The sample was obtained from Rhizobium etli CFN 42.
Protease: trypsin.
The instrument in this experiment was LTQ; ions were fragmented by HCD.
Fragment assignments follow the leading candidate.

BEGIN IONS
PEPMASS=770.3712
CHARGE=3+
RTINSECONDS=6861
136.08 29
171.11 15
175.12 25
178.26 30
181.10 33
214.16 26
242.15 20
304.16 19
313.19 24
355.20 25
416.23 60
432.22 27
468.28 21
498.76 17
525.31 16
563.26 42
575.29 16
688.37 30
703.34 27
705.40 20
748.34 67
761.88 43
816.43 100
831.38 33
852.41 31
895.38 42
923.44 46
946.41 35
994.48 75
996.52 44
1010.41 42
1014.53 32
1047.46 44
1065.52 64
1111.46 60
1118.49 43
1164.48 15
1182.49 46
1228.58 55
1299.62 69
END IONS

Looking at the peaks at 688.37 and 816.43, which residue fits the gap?
For a gap of 128.06, the match is glutamine (Q), with residue mass 128.06.

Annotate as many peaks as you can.
175.12 (y1); 304.16 (y2); 432.22 (y3); 563.26 (y4); 748.34 (y6); 895.38 (y7); 1010.41 (y8); 1111.46 (y9); 1182.49 (y10); 468.28 (b5); 525.31 (b6); 688.37 (b7); 816.43 (b8); 1014.53 (b10); 831.38 (y7-CH4SO); 946.41 (y8-CH4SO); 1047.46 (y9-CH4SO); 1118.49 (y10-CH4SO); 1164.48 (y10-H2O); 996.52 (b10-H2O); 171.11 (AV internal); 355.20 (PSAV internal); 575.29 (PSAVGY internal); 136.08 (immonium Y)

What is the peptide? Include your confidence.
IPSAVGYQPTLATDM[Oxidation]GQMQER (99%)
Probably mixed in: QLAYAAAC[Carbamidomethyl]YIPGSR, charge 2, m/z 770.89; its peaks: 242.15 (b2); 313.19 (b3); 416.23 (y4); 852.41 (y7); 923.44 (y8); 994.48 (y9); 1065.52 (y10); 1228.58 (y11); 1299.62 (y12)